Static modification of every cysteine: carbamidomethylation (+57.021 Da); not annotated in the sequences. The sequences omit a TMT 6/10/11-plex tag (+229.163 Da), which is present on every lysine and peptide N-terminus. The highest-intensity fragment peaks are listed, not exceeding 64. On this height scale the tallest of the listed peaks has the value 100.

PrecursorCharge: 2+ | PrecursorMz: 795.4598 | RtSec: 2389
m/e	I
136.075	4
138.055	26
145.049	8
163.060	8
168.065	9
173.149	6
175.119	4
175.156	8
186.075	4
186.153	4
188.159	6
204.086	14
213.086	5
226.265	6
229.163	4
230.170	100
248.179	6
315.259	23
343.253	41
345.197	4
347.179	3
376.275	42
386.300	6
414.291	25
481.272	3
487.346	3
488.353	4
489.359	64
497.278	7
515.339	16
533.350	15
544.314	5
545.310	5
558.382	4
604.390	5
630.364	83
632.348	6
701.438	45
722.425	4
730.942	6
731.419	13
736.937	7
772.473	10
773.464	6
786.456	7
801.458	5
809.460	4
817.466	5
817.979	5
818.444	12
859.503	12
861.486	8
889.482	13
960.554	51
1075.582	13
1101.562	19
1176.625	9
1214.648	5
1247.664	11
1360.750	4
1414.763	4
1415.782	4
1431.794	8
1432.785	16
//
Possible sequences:
1. LATN(deam)TSAPDLK - 0.99
PTMs: deamidation on N4
Formula: C64[13C]8H122N14[15N]2O23
Monoisotopic mass: 1588.9078 Da
Error: -1.7 ppm
Share of listed intensity explained: 72%
Cleavages seen: 10 of 10
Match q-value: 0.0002
From protein: Microtubule-associated protein 4 (MAP4, P27816)
Residues: 923-933
Order not shown by the fragments: none
Fragment annotation: 213.086 is int(PD), 230.170 is tag ion, 315.259 is a1, 343.253 is b1, 376.275 is y1, 386.300 is a2, 414.291 is b2, 487.346 is a3, 489.359 is y2, 515.339 is b3, 604.390 is y3, 630.364 is b4, 701.438 is y4, 731.419 is b5, 772.473 is y5, 786.456 is p-18^2, 818.444 is b6, 859.503 is y6, 861.486 is a7, 889.482 is b7, 960.554 is y7, 1075.582 is y8, 1101.562 is b9, 1176.625 is y9, 1214.648 is b10, 1247.664 is y10

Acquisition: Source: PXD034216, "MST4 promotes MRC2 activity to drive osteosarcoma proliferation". The sample originates from Homo sapiens. Sample details: strain: SaOS-2; material: osteosarcoma cells; tmt mix: MST4 overexpression and empty vector control, three replicates each. Digestion enzyme: trypsin. The instrument in this experiment was Orbitrap Fusion; ions were fragmented by HCD.